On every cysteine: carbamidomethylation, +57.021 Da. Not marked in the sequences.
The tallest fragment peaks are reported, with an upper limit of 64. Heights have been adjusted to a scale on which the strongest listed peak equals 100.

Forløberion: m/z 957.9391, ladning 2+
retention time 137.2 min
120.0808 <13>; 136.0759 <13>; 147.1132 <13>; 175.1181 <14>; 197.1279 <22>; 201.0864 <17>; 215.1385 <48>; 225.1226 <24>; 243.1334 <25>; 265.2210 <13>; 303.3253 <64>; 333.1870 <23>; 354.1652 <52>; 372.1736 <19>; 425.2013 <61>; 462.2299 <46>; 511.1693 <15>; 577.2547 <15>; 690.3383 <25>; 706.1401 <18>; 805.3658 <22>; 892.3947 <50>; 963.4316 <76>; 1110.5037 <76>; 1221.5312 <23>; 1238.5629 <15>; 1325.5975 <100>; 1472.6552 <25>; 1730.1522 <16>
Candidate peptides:
  ELEAFSQFASDLDEASR, almost certain, 99%
Formula: C82H123N21O32; Calculated mass: 1913.8643 Da; Precursor error: -0.3 ppm; Intensity explained: 82%; Backbone bonds with an ion: 14 of 16; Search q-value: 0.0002; Protein match: ATP synthase subunit alpha (atpA, B9L7Y5); Location: 388-404; Precursor neutral mass: 1913.864 Da
Labelled peaks: 1325.5975 y12, 963.4316 y9, 1110.5037 b10, 425.2013 b4-H2O, 354.1652 b3-H2O, 892.3947 y8, 215.1385 a2, 462.2299 y4, 690.3383 y6, 1472.6552 y13, 243.1334 b2, 225.1226 b2-H2O, 1221.5312 y11-NH3, 333.1870 y3, 805.3658 b7, 372.1736 b3, 201.0864 int EA, 1238.5629 y11, 577.2547 y5, 175.1181 y1, 120.0808 F immonium

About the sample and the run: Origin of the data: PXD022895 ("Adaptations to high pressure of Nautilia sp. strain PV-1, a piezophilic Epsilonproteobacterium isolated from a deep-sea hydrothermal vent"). Biological source: Nautilia sp. PV-1. The study examines how hydrostatic pressure affects protein expression in a piezophilic, thermophilic, chemolithoautotrophic deep-sea vent bacterium. Cells were grown in a high-pressure continuous culture at high pressure (20 MPa) and low pressure, and in low-pressure batch culture, and compared by label-free spectral-counting proteomics with two biological and two technical replicates. Cells lysed in Laemmli buffer with sonication and urea, SDS-PAGE gel bands trypsin-digested, peptides desalted on a precolumn and separated on a 75 µm nano column; label-free spectral counting on Q Exactive HF with nanoelectrospray. Cleaved with trypsin. Which instrument? Q Exactive HF.